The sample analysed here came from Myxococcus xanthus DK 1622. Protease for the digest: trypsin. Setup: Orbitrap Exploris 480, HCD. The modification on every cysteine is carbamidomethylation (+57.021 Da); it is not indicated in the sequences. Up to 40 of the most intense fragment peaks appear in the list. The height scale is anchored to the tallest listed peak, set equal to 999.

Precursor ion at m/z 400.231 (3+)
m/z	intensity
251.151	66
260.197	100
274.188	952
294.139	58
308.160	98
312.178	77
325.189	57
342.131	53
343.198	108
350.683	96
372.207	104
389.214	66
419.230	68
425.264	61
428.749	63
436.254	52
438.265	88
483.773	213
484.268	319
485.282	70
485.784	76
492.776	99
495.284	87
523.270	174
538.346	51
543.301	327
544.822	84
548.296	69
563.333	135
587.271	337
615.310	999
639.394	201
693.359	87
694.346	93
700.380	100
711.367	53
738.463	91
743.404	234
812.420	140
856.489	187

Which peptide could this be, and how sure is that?
1. LTQLKPEDVR	99%

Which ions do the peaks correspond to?
* 274.19 = y2
* 308.16 = y5++
* 325.19 = b3-H2O
* 342.13 = internal PED
* 343.20 = b3
* 372.21 = y6++
* 389.21 = y3
* 428.75 = y7++
* 483.77 = y8-H2O++
* 484.27 = y8-NH3++
* 492.78 = y8++
* 543.30 = y9++
* 615.31 = y5
* 743.40 = y6
* 856.49 = y7

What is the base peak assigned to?
The signal at m/z 615.310 corresponds to y5, namely the last 5 residues (PEDVR), charge 1+.

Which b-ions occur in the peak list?
b3.